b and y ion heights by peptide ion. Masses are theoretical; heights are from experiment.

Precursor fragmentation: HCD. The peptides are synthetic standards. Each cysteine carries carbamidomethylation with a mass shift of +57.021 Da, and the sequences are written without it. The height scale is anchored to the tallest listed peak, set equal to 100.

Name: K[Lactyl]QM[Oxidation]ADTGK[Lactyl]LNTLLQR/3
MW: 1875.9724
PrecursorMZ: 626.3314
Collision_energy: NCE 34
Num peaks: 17
175.119 42 y1
303.178 17 y2
329.182 29 b2
416.262 37 y3
476.217 18 b3
510.737 3 b8²⁺
529.346 32 y4
547.254 11 b4
630.393 41 y5
662.281 20 b5
674.824 3 b11²⁺
744.436 100 y6
763.329 10 b6
820.351 15 b7
857.520 61 y7
1020.467 16 b8
1057.636 3 y8

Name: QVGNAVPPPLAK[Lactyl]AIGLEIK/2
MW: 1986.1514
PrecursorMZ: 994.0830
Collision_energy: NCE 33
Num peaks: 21
147.113 3 y1
228.134 8 b2
260.197 3 y2
285.156 4 b3
389.239 1 y3
399.199 3 b4
470.236 7 b5
559.345 4 y5
569.304 7 b6
612.882 2 y11²⁺
661.408 9 y12²⁺
672.429 4 y6
709.935 11 y13²⁺
743.466 4 y7
943.582 4 y8
1014.619 4 y9
1224.756 8 y11
1321.809 17 y12
1418.862 100 y13
1517.930 4 y14
1760.032 1 y17

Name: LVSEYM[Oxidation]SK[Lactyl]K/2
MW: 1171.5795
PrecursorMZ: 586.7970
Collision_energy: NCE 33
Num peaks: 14
147.113 4 y1
213.160 28 b2
300.192 4 b3
347.229 10 y2
372.683 4 y5²⁺
429.234 1 b4
434.261 17 y3
480.721 2 y7²⁺
530.255 1 y8²⁺
581.296 11 y4
744.360 25 y5
873.402 9 y6
960.434 100 y7
1059.503 10 y8

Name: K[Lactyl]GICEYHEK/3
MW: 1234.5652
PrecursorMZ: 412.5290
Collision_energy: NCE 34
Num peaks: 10
147.113 100 y1
207.111 6 y3²⁺
258.145 81 b2
276.155 18 y2
288.642 5 y4²⁺
371.229 59 b3
413.214 56 y3
489.721 13 y7²⁺
576.278 25 y4
705.320 17 y5

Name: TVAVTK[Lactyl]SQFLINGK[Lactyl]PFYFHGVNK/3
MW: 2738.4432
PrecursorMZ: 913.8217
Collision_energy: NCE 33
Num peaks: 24
131.081 1 y2²⁺
147.113 4 y1
201.123 32 b2
261.156 6 y2
272.160 25 b3
371.229 2 b4
417.246 5 y4
472.277 2 b5
517.779 1 b9²⁺
554.305 11 y5
554.782 6 y9²⁺
701.373 6 y6
864.436 6 y7
1011.505 4 y8
1034.536 4 y17²⁺
1034.552 4 b9
1108.557 100 y9
1270.171 6 y21²⁺
1308.674 3 y10
1365.695 8 y11
1479.738 11 y12
1592.822 6 y13
1705.906 3 y14
1852.974 2 y15

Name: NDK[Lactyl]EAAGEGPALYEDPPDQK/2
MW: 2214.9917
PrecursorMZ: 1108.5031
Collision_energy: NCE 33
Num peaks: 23
147.113 1 y1
230.077 2 b2
275.171 3 y2
390.198 2 y3
430.193 18 b3
487.251 7 y4
559.236 7 b4
584.304 100 y5
630.273 5 b5
699.331 2 y6
701.310 2 b6
758.332 1 b7
828.373 1 y7
887.374 1 b8
944.396 1 b9
991.437 3 y8
1104.521 2 y9
1272.611 3 y11
1329.632 7 y12
1458.675 2 y13
1515.696 6 y14
1586.733 3 y15
1657.770 2 y16